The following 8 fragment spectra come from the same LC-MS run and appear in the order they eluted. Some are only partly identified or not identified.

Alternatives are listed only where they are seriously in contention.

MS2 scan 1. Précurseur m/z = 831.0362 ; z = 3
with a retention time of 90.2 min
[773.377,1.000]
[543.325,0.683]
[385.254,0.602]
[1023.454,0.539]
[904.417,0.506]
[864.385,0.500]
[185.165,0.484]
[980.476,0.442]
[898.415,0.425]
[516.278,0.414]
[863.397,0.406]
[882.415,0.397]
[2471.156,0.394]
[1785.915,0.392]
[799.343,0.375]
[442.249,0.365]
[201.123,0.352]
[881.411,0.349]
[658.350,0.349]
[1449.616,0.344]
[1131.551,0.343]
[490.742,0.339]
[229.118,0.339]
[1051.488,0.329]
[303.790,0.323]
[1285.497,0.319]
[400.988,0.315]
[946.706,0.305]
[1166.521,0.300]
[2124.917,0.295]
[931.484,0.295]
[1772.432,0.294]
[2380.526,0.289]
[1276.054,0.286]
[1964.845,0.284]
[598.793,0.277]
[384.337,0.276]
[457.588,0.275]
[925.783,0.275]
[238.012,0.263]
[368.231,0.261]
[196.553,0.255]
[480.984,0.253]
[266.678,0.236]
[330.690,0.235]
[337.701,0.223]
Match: QHQTGSLEVESEDFMDDGTPIR (probable, 90%)
Theoretical neutral mass: 2490.0969 Da
Precursor mass error: -4.1 ppm
Share of listed intensity explained: 36%
Cleavages seen: 9 of 21
Fragment assignments:
[773.377,1.000] = y7
[543.325,0.683] = y5
[385.254,0.602] = y3
[1023.454,0.539] = unknown
[904.417,0.506] = y8
[864.385,0.500] = b8-NH3
[185.165,0.484] = unknown
[980.476,0.442] = b9
[898.415,0.425] = unknown
[516.278,0.414] = unknown
[863.397,0.406] = b8-H2O
[882.415,0.397] = unknown
[2471.156,0.394] = unknown
[1785.915,0.392] = unknown
[799.343,0.375] = unknown
[442.249,0.365] = unknown
[201.123,0.352] = unknown
[881.411,0.349] = b8
[658.350,0.349] = y6
[1449.616,0.344] = unknown
[1131.551,0.343] = unknown
[490.742,0.339] = b9++
[229.118,0.339] = unknown
[1051.488,0.329] = y9
[303.790,0.323] = unknown
[1285.497,0.319] = unknown
[400.988,0.315] = unknown
[946.706,0.305] = unknown
[1166.521,0.300] = y10
[2124.917,0.295] = unknown
[931.484,0.295] = unknown
[1772.432,0.294] = unknown
[2380.526,0.289] = unknown
[1276.054,0.286] = unknown
[1964.845,0.284] = unknown
[598.793,0.277] = unknown
[384.337,0.276] = unknown
[457.588,0.275] = unknown
[925.783,0.275] = unknown
[238.012,0.263] = unknown
[368.231,0.261] = y3-NH3
[196.553,0.255] = unknown
[480.984,0.253] = unknown
[266.678,0.236] = unknown
[330.690,0.235] = unknown
[337.701,0.223] = unknown

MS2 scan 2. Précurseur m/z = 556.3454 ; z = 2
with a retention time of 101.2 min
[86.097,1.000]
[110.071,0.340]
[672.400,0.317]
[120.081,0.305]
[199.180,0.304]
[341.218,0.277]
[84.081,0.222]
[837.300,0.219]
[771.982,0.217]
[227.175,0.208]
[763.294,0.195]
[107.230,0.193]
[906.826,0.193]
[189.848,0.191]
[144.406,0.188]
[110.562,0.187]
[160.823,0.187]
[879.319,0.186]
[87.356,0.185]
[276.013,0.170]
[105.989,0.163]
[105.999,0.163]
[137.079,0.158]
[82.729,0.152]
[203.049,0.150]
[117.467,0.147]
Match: LLNVLLAAER (probable, 90%)
Theoretical neutral mass: 1110.6761 Da
Precursor mass error: +0.1 ppm
Share of listed intensity explained: 34%
Cleavages seen: 3 of 9
Fragment assignments:
[86.097,1.000] = Imm-L/I
[110.071,0.340] = unknown
[672.400,0.317] = y6
[120.081,0.305] = unknown
[199.180,0.304] = a2
[341.218,0.277] = b3
[84.081,0.222] = unknown
[837.300,0.219] = unknown
[771.982,0.217] = unknown
[227.175,0.208] = b2
[763.294,0.195] = unknown
[107.230,0.193] = unknown
[906.826,0.193] = unknown
[189.848,0.191] = unknown
[144.406,0.188] = unknown
[110.562,0.187] = unknown
[160.823,0.187] = unknown
[879.319,0.186] = unknown
[87.356,0.185] = unknown
[276.013,0.170] = unknown
[105.989,0.163] = unknown
[105.999,0.163] = unknown
[137.079,0.158] = unknown
[82.729,0.152] = unknown
[203.049,0.150] = unknown
[117.467,0.147] = unknown

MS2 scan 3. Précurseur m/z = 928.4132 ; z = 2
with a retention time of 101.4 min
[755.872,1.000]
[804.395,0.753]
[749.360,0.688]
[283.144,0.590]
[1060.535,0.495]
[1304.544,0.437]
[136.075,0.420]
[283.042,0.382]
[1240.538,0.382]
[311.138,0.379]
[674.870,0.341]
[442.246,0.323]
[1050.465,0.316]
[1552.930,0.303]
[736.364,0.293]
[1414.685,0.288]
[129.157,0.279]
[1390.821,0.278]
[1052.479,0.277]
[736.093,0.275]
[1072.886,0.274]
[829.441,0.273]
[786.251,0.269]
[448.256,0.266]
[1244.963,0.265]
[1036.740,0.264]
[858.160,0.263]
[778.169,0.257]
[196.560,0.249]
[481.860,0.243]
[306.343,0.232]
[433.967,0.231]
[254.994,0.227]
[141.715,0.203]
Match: YFIQGM(ox)GYMPSASMTR (unlikely, 30%); or YFIQGMGYM(ox)PSASMTR (unlikely, 25%)
Fragment assignments, taking the likeliest candidate:
[755.872,1.000] = unknown
[804.395,0.753] = unknown
[749.360,0.688] = y7
[283.144,0.590] = a2
[1060.535,0.495] = unknown
[1304.544,0.437] = y12
[136.075,0.420] = Imm-Y
[283.042,0.382] = unknown
[1240.538,0.382] = y12-CH4SO
[311.138,0.379] = b2
[674.870,0.341] = unknown
[442.246,0.323] = unknown
[1050.465,0.316] = unknown
[1552.930,0.303] = unknown
[736.364,0.293] = unknown
[1414.685,0.288] = unknown
[129.157,0.279] = unknown
[1390.821,0.278] = unknown
[1052.479,0.277] = unknown
[736.093,0.275] = unknown
[1072.886,0.274] = unknown
[829.441,0.273] = unknown
[786.251,0.269] = unknown
[448.256,0.266] = unknown
[1244.963,0.265] = unknown
[1036.740,0.264] = unknown
[858.160,0.263] = unknown
[778.169,0.257] = unknown
[196.560,0.249] = unknown
[481.860,0.243] = unknown
[306.343,0.232] = unknown
[433.967,0.231] = unknown
[254.994,0.227] = unknown
[141.715,0.203] = unknown

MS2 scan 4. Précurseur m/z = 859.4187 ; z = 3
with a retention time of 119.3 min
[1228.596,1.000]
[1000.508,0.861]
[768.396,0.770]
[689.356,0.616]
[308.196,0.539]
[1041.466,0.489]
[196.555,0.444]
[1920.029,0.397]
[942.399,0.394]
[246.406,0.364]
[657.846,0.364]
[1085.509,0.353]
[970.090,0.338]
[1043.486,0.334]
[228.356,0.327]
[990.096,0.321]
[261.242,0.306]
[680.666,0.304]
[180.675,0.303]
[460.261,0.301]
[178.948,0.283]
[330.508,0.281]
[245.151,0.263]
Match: MPVDQNQEVPPLPMPVDSGADLAR (possible, 60%)
Fragment assignments:
[1228.596,1.000] = y12
[1000.508,0.861] = y10
[768.396,0.770] = y15++
[689.356,0.616] = y7
[308.196,0.539] = internal PPL
[1041.466,0.489] = b9
[196.555,0.444] = unknown
[1920.029,0.397] = unknown
[942.399,0.394] = b8
[246.406,0.364] = unknown
[657.846,0.364] = unknown
[1085.509,0.353] = unknown
[970.090,0.338] = unknown
[1043.486,0.334] = unknown
[228.356,0.327] = unknown
[990.096,0.321] = unknown
[261.242,0.306] = unknown
[680.666,0.304] = unknown
[180.675,0.303] = unknown
[460.261,0.301] = unknown
[178.948,0.283] = unknown
[330.508,0.281] = unknown
[245.151,0.263] = unknown

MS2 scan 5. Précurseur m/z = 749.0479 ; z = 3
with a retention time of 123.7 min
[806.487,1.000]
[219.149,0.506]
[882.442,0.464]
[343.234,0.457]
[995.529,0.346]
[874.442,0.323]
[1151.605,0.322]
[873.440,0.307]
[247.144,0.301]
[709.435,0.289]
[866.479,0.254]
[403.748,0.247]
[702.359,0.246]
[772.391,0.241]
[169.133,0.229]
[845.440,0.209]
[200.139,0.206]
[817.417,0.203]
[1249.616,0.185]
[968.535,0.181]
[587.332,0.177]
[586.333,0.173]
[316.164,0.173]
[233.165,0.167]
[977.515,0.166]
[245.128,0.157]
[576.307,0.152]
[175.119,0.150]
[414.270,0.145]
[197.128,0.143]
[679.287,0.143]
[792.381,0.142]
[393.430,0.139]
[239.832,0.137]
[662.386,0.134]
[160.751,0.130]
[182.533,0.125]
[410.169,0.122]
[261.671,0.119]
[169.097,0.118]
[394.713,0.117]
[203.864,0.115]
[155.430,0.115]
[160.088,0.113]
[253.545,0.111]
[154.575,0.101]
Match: VFTNIGNAYNPSTGFFTAPVK (probable, 90%)
Theoretical neutral mass: 2244.1215 Da
Precursor mass error: +0.2 ppm
Share of listed intensity explained: 24%
Cleavages seen: 7 of 20
Fragment assignments:
[806.487,1.000] = unknown
[219.149,0.506] = a2
[882.442,0.464] = unknown
[343.234,0.457] = y3
[995.529,0.346] = unknown
[874.442,0.323] = unknown
[1151.605,0.322] = y11
[873.440,0.307] = unknown
[247.144,0.301] = b2
[709.435,0.289] = unknown
[866.479,0.254] = y8
[403.748,0.247] = unknown
[702.359,0.246] = unknown
[772.391,0.241] = unknown
[169.133,0.229] = unknown
[845.440,0.209] = unknown
[200.139,0.206] = unknown
[817.417,0.203] = b8
[1249.616,0.185] = unknown
[968.535,0.181] = unknown
[587.332,0.177] = unknown
[586.333,0.173] = unknown
[316.164,0.173] = unknown
[233.165,0.167] = unknown
[977.515,0.166] = unknown
[245.128,0.157] = unknown
[576.307,0.152] = y11++
[175.119,0.150] = unknown
[414.270,0.145] = y4
[197.128,0.143] = unknown
[679.287,0.143] = unknown
[792.381,0.142] = unknown
[393.430,0.139] = unknown
[239.832,0.137] = unknown
[662.386,0.134] = y6
[160.751,0.130] = unknown
[182.533,0.125] = unknown
[410.169,0.122] = unknown
[261.671,0.119] = unknown
[169.097,0.118] = unknown
[394.713,0.117] = unknown
[203.864,0.115] = unknown
[155.430,0.115] = unknown
[160.088,0.113] = unknown
[253.545,0.111] = unknown
[154.575,0.101] = unknown
Probable second peptide in the scan: EAGVHAFLGIPFAKPPVGPALR (3+), giving 175.119 = y1 | 709.435 = y7 | 806.487 = y8 | 882.442 = b9 | 995.529 = b10

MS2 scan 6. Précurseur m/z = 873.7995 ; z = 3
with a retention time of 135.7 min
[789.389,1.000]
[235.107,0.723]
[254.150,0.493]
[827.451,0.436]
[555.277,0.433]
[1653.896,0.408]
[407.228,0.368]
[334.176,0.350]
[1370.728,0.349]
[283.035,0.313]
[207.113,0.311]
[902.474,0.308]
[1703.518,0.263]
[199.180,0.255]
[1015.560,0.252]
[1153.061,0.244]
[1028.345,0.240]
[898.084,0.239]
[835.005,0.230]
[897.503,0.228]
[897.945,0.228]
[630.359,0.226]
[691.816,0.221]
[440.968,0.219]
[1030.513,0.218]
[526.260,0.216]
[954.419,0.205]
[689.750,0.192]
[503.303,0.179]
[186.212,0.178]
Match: ISAFFAESLPSVGGQIILPHGYSTK (probable, 90%)
Theoretical neutral mass: 2618.3744 Da
Precursor mass error: +0.9 ppm
Share of listed intensity explained: 37%
Cleavages seen: 5 of 24
Fragment assignments:
[789.389,1.000] = y7
[235.107,0.723] = unknown
[254.150,0.493] = b3-H2O
[827.451,0.436] = y16++
[555.277,0.433] = y5
[1653.896,0.408] = y16
[407.228,0.368] = unknown
[334.176,0.350] = unknown
[1370.728,0.349] = unknown
[283.035,0.313] = unknown
[207.113,0.311] = unknown
[902.474,0.308] = y8
[1703.518,0.263] = unknown
[199.180,0.255] = unknown
[1015.560,0.252] = y9
[1153.061,0.244] = unknown
[1028.345,0.240] = unknown
[898.084,0.239] = unknown
[835.005,0.230] = unknown
[897.503,0.228] = unknown
[897.945,0.228] = unknown
[630.359,0.226] = unknown
[691.816,0.221] = unknown
[440.968,0.219] = unknown
[1030.513,0.218] = unknown
[526.260,0.216] = internal PSVGGQ
[954.419,0.205] = unknown
[689.750,0.192] = unknown
[503.303,0.179] = unknown
[186.212,0.178] = unknown

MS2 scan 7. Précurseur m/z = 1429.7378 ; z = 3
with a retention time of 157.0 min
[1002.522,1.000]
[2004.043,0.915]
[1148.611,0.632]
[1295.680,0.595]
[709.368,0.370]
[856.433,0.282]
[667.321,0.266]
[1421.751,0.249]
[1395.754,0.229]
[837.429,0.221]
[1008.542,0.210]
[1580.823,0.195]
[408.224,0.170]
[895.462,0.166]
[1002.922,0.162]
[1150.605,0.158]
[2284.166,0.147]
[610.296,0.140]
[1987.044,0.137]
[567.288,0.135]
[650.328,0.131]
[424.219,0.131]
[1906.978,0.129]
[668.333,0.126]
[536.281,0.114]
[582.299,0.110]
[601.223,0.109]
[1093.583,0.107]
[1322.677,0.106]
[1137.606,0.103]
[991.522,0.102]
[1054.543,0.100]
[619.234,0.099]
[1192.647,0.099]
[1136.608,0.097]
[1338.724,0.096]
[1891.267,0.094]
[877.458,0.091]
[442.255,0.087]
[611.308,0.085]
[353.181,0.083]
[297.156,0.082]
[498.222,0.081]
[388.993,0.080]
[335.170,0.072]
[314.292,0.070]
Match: GATPQAAAQVLQWVSFADSEIIPPASAWVFPTLGIMQFNK (probable, 90%)
Theoretical neutral mass: 4286.1874 Da
Precursor mass error: +1.0 ppm
Share of listed intensity explained: 71%
Cleavages seen: 15 of 39
Fragment assignments:
[1002.522,1.000] = y18++
[2004.043,0.915] = y18
[1148.611,0.632] = y10
[1295.680,0.595] = y11
[709.368,0.370] = unknown
[856.433,0.282] = unknown
[667.321,0.266] = y5
[1421.751,0.249] = b14
[1395.754,0.229] = unknown
[837.429,0.221] = y7
[1008.542,0.210] = b11
[1580.823,0.195] = y13
[408.224,0.170] = y3
[895.462,0.166] = b10
[1002.922,0.162] = unknown
[1150.605,0.158] = unknown
[2284.166,0.147] = b22
[610.296,0.140] = internal PPASAW
[1987.044,0.137] = unknown
[567.288,0.135] = internal PQAAAQ
[650.328,0.131] = b8-H2O
[424.219,0.131] = internal PPASA
[1906.978,0.129] = y17
[668.333,0.126] = b8
[536.281,0.114] = y4
[582.299,0.110] = unknown
[601.223,0.109] = unknown
[1093.583,0.107] = unknown
[1322.677,0.106] = b13
[1137.606,0.103] = b12 iso1
[991.522,0.102] = b11-NH3
[1054.543,0.100] = unknown
[619.234,0.099] = unknown
[1192.647,0.099] = unknown
[1136.608,0.097] = b12
[1338.724,0.096] = unknown
[1891.267,0.094] = unknown
[877.458,0.091] = b10-H2O
[442.255,0.087] = unknown
[611.308,0.085] = unknown
[353.181,0.083] = internal PPAS
[297.156,0.082] = internal PQA
[498.222,0.081] = unknown
[388.993,0.080] = unknown
[335.170,0.072] = unknown
[314.292,0.070] = unknown

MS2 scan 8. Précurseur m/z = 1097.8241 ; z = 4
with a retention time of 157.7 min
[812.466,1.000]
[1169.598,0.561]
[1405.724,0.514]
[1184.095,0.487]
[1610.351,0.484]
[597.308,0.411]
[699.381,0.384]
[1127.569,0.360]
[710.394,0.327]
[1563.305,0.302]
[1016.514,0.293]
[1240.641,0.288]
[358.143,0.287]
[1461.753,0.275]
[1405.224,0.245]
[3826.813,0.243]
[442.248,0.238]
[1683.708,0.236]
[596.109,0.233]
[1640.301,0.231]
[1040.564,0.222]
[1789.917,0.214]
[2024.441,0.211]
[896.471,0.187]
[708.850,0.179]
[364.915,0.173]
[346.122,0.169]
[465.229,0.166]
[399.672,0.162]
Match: KVEGWVLPEMPSLITDILISLDDRFLYFSNWLHGDIR (probable, 90%)
Theoretical neutral mass: 4387.2715 Da
Precursor mass error: -1.0 ppm
Share of listed intensity explained: 67%
Cleavages seen: 11 of 36
Fragment assignments:
[812.466,1.000] = b7
[1169.598,0.561] = b10
[1405.724,0.514] = y23++ iso1
[1184.095,0.487] = y19++
[1610.351,0.484] = y27++
[597.308,0.411] = y5
[699.381,0.384] = b6
[1127.569,0.360] = y18++
[710.394,0.327] = y6
[1563.305,0.302] = unknown
[1016.514,0.293] = unknown
[1240.641,0.288] = y20++
[358.143,0.287] = internal PEM
[1461.753,0.275] = y24++
[1405.224,0.245] = y23++
[3826.813,0.243] = unknown
[442.248,0.238] = y4-H2O
[1683.708,0.236] = unknown
[596.109,0.233] = unknown
[1640.301,0.231] = unknown
[1040.564,0.222] = unknown
[1789.917,0.214] = unknown
[2024.441,0.211] = unknown
[896.471,0.187] = y7
[708.850,0.179] = unknown
[364.915,0.173] = unknown
[346.122,0.169] = unknown
[465.229,0.166] = unknown
[399.672,0.162] = unknown

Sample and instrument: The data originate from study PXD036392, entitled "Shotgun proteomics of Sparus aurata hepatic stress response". Organism: Sparus aurata. Label-free shotgun proteomics of gilthead seabream liver to characterise the hepatic stress response. Three separate trials (overcrowding, repeated net handling with air exposure, and hypoxia) each compared a control group with a challenged group in triplicate tanks, with two fish sampled per tank. Conditions of this sample: material: liver; trial: overcrowding; time: 54 days. Enzyme: trypsin. Run on Q Exactive.